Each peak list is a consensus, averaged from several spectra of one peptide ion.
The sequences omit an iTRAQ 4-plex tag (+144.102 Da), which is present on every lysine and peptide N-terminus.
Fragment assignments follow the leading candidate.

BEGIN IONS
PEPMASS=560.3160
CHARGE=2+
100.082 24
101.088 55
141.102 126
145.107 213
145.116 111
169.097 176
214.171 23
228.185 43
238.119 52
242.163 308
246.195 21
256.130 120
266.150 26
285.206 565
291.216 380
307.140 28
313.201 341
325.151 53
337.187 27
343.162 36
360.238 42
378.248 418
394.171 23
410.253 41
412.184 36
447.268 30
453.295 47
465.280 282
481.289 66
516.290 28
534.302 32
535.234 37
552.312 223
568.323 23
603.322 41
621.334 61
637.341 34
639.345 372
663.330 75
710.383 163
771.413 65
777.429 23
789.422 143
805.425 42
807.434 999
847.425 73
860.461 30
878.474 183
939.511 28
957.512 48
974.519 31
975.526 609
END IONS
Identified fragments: 291.22 -> y1; 378.25 -> y2; 465.28 -> y3; 552.31 -> y4; 639.35 -> y5; 710.38 -> y6; 807.43 -> y7; 878.47 -> y8; 242.16 -> b1; 313.20 -> b2; 410.25 -> b3; 481.29 -> b4; 568.32 -> b5; 360.24 -> y2-H2O; 447.27 -> y3-H2O; 534.30 -> y4-H2O; 621.33 -> y5-H2O; 789.42 -> y7-H2O; 860.46 -> y8-H2O; 637.34 -> b6-H2O; 214.17 -> a1; 285.21 -> a2; 453.30 -> a4; 141.10 -> int AP-CO; 169.10 -> int AP; 238.12 -> int PAS-H2O; 256.13 -> int PAS; 343.16 -> int PASS; 145.11 -> whole tag
Candidates, best first: {"PAPASSSSK": "firm"}
Theoretical neutral mass: 1118.6175 Da
Share of listed intensity explained: 78%
Cleavages seen: 8 of 8
Residues whose order the peaks leave open: none

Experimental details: Sample: Arabidopsis thaliana. Precursor fragmentation: HCD.